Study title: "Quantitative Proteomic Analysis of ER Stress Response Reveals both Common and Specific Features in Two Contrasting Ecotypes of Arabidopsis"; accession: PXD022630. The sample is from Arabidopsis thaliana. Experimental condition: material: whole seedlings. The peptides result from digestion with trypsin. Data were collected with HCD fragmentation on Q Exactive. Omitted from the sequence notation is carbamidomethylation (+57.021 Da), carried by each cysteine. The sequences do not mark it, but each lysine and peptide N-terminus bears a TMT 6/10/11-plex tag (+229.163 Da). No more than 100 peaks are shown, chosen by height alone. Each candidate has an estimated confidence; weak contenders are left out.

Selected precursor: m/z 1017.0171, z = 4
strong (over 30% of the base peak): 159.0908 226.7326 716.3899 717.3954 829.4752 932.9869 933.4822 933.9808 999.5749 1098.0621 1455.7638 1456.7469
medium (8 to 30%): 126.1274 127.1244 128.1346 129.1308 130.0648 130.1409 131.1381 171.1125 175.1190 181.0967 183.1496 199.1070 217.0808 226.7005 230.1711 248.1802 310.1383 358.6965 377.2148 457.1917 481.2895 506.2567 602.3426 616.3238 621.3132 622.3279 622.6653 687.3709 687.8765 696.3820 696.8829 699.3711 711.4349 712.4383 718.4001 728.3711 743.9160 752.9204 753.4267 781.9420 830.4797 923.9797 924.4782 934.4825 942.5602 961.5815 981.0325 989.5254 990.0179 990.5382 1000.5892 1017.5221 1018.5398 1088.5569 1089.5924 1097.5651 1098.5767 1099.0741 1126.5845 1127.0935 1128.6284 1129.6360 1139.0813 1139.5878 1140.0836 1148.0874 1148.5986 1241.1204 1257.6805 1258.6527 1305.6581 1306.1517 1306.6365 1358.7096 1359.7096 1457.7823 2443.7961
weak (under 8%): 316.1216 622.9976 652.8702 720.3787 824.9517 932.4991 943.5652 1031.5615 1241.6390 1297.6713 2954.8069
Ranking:
1) RIPDLHQNTSIGSTDITDTWEPTEEGLLPLETTR, 99%
Modified residues: only the fixed ones
Chemical formula: C173[13C]4H283N46[15N]O62
Calculated monoisotopic mass: 4064.0541 Da
Precursor mass error: -3.6 ppm
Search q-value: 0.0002
Measured neutral mass: 4064.039 Da
Stretches of unproven order: R1-D4, L5-H6, Q7-N8, G12-S13, T14-D15, T17-D18, P29-L30
Marked peaks: 175.1190 y1 | 377.2148 y3 | 506.2567 y4 | 716.3899 y6 | 358.6965 y6^2 | 829.4752 y7 | 942.5602 y8 | 999.5749 y9 | 1128.6284 y10 | 1257.6805 y11 | 1358.7096 y12 | 1455.7638 y13 | 728.3711 y13^2 | 711.4349 b4 | 961.5815 b6 | 481.2895 b6^2 | 602.3426 b8^2 | 652.8702 b9^2 | 696.3820 b10^2 | 752.9204 b11^2 | 824.9517 b13^2 | 932.9869 b15^2 | 622.3279 b15^3 | 989.5254 b16^2 | 1097.5651 b18^2 | 1148.0874 b19^2 | 1241.1204 b20^2 | 1305.6581 b21^2 | 1297.6713 b33^3 | 699.3711 y6-NH3 | 687.3709 b10-H2O^2 | 743.9160 b11-H2O^2 | 923.9797 b15-H2O^2 | 924.4782 b15-NH3^2 | 981.0325 b16-NH3^2 | 1088.5569 b18-H2O^2 | 1139.0813 b19-H2O^2 | 171.1125 IG internal | 181.0967 PT-H2O internal | 199.1070 PT internal | 217.0808 TD internal | 457.1917 EPTE internal | 159.0908 Imm-W | 230.1711 whole tag | 126.1274 reporter | 127.1244 reporter | 128.1346 reporter | 129.1308 reporter | 130.1409 reporter | 131.1381 reporter | 622.6653 b15^3 iso1 | 622.9976 b15^3 iso2 | 687.8765 b10-H2O^2 iso1 | 696.8829 b10^2 iso1 | 712.4383 b4 iso1 | 717.3954 y6 iso1 | 718.4001 y6 iso2 | 753.4267 b11^2 iso1 | 830.4797 y7 iso1 | 933.4822 b15^2 iso1 | 933.9808 b15^2 iso2 | 934.4825 b15^2 iso3 | 943.5652 y8 iso1 | 990.0179 b16^2 iso1 | 1000.5892 y9 iso1 | 1098.0621 b18^2 iso1 | 1098.5767 b18^2 iso2 | 1099.0741 b18^2 iso3 | 1129.6360 y10 iso1 | 1139.5878 b19-H2O^2 iso1 | 1140.0836 b19-H2O^2 iso2 | 1148.5986 b19^2 iso1 | 1241.6390 b20^2 iso1 | 1306.1517 b21^2 iso1 | 1306.6365 b21^2 iso2 | 1359.7096 y12 iso1 | 1456.7469 y13 iso1